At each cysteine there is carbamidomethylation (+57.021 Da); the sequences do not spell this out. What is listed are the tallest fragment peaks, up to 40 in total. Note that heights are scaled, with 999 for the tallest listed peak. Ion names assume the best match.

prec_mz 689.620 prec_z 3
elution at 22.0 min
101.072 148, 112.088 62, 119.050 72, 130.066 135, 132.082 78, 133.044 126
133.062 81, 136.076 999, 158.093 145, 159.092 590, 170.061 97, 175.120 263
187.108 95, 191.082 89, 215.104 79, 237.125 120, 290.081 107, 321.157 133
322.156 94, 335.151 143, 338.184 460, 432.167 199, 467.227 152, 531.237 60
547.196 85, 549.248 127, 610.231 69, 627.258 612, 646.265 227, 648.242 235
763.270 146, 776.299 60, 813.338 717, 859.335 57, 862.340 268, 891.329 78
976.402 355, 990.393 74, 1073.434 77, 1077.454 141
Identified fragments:
- 175.120: y(1)
- 338.184: y(2)
- 467.227: y(3)
- 627.258: y(4)
- 813.338: y(5)
- 976.402: y(6)
- 1077.454: y(7)
- 215.104: b(2)
- 531.237: b(4)
- 646.265: b(5)
- 862.340: b(7)
- 990.393: b(8)
- 158.093: y(1)-NH3
- 321.157: y(2)-NH3
- 610.231: y(4)-NH3
- 1073.434: b(9)-H2O
- 187.108: a(2)
- 290.081: internal CE
- 432.167: internal DCR
- 547.196: internal DCRN[Deamidated]
- 101.072: Q immonium
- 112.088: R-NH3 immonium
- 133.044: C(cam) immonium
- 136.076: Y immonium
- 159.092: W immonium
Candidates, best first: {"VDCRN[Deamidated]TDQTYWCEYR": 0.98}
Intensity explained: 79%; Bond coverage: 11 of 14; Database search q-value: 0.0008; Organism: Homo sapiens; Neutral mass: 2065.838 Da

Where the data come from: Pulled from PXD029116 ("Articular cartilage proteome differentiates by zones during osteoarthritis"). The origin of the sample is Homo sapiens. Sample details: material: articular cartilage; extract: deep zone. Proteolytic enzyme: trypsin. Which instrument? Q Exactive.